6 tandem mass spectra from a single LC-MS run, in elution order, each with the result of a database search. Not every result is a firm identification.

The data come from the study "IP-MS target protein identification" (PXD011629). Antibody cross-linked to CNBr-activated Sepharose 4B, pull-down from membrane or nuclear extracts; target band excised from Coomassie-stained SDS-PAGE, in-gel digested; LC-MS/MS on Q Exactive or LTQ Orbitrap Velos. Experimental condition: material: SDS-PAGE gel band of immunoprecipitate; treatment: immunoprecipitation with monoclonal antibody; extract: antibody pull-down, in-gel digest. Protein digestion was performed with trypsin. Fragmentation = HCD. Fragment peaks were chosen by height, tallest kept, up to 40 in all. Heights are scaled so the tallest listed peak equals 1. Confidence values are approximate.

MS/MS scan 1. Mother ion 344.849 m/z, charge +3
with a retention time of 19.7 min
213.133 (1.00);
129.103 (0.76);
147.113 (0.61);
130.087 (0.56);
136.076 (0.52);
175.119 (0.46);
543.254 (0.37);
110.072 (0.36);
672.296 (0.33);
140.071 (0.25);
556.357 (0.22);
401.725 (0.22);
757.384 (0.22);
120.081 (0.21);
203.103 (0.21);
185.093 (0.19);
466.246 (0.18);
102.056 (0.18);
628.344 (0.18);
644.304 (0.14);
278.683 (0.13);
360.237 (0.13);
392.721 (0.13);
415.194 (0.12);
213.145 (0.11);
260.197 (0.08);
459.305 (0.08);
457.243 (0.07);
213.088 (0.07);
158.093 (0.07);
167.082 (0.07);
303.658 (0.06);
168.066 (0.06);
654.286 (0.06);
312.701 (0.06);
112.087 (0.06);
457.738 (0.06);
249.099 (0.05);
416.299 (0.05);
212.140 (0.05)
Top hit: TEEREQIK
Certainty: 0.90
Alternatives: nothing close
Ions assigned: 102.06 immonium E, 112.09 immonium R-NH3, 129.10 y1-H2O, 130.09 y1-NH3, 147.11 y1, 203.10 a2, 213.09 b2-H2O, 260.20 y2, 392.72 y6-H2O++, 401.73 y6++, 415.19 EER internal, 457.24 y7-H2O++, 457.74 y7-NH3++, 466.25 y7++, 543.25 EREQ internal

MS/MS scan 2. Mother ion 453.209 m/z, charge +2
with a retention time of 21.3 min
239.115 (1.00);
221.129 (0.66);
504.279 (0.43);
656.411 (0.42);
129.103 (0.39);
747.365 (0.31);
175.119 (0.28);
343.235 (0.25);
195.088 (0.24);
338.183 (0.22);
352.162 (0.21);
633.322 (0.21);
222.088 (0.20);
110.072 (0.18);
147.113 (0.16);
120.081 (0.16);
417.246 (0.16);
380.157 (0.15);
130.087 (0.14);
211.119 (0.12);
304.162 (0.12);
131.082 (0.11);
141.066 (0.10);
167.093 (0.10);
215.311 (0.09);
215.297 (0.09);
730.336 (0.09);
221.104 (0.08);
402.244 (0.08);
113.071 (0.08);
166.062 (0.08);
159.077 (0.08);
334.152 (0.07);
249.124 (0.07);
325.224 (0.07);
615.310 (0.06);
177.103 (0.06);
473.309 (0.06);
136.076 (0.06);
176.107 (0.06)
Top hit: unassigned

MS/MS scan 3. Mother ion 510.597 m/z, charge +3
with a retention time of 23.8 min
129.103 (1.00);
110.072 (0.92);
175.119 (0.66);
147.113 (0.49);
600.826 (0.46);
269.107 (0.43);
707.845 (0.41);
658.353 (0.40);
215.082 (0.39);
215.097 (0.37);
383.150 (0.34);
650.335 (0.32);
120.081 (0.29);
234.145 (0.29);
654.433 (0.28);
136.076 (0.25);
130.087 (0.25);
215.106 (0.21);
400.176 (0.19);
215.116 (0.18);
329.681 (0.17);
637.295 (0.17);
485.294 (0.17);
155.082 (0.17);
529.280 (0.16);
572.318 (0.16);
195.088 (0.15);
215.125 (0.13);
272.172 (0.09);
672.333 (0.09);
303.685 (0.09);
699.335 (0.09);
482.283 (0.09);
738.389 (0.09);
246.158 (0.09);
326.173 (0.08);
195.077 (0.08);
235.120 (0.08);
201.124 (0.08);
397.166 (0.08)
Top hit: GGGGTGGGSTGSVLPGRR
Certainty: 0.60
Alternatives: nothing close
Ions assigned: 175.12 y1, 485.29 y4, 572.32 y12++, 600.83 y13++

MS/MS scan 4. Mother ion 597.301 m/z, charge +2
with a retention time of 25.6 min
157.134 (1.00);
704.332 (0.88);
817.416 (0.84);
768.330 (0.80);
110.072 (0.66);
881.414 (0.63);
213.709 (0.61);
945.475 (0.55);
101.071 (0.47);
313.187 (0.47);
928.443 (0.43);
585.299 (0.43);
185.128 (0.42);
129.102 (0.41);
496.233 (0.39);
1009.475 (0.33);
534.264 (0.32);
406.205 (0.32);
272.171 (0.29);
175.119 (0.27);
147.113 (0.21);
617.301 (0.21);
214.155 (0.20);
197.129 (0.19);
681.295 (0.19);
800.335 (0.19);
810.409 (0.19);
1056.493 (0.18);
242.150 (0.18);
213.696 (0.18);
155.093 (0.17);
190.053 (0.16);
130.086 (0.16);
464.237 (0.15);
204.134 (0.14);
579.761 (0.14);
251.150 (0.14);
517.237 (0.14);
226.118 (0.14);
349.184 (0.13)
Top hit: AIQLSM[Oxidation]QGSSR
Certainty: 0.99
Alternatives: nothing close
Protein match: Ataxin-3 (ATXN3, P54252)
Residues: 252-262
Ions assigned: 101.07 immonium Q, 157.13 a2, 175.12 y1, 185.13 b2, 313.19 b3, 349.18 y3, 406.21 y4, 496.23 y9-H2O++, 517.24 y5-NH3, 534.26 y5, 617.30 y6-CH4SO, 681.30 y6, 704.33 y7-CH4SO, 768.33 y7, 817.42 y8-CH4SO, 881.41 y8, 945.48 y9-CH4SO, 1009.48 y9

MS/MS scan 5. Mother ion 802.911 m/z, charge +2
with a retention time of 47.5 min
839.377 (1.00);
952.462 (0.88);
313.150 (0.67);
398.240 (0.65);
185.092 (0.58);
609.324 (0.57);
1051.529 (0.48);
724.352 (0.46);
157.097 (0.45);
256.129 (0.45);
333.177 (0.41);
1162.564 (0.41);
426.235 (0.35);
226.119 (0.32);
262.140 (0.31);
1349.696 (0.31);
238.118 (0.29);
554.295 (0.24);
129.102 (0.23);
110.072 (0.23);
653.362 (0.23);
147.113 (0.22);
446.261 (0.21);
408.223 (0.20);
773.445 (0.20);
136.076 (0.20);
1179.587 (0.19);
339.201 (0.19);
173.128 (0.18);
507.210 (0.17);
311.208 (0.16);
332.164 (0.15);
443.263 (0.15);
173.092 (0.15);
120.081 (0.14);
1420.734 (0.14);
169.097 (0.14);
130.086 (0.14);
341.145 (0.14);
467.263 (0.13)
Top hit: no confident match

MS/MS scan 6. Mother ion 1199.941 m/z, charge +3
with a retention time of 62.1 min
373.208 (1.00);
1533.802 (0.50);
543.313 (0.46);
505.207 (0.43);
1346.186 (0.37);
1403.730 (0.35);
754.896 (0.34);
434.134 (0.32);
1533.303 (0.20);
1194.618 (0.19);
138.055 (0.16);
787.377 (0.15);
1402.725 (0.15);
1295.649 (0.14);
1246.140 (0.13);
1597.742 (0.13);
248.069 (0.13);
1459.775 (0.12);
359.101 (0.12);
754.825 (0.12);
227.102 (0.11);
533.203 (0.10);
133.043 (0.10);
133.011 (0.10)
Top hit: none found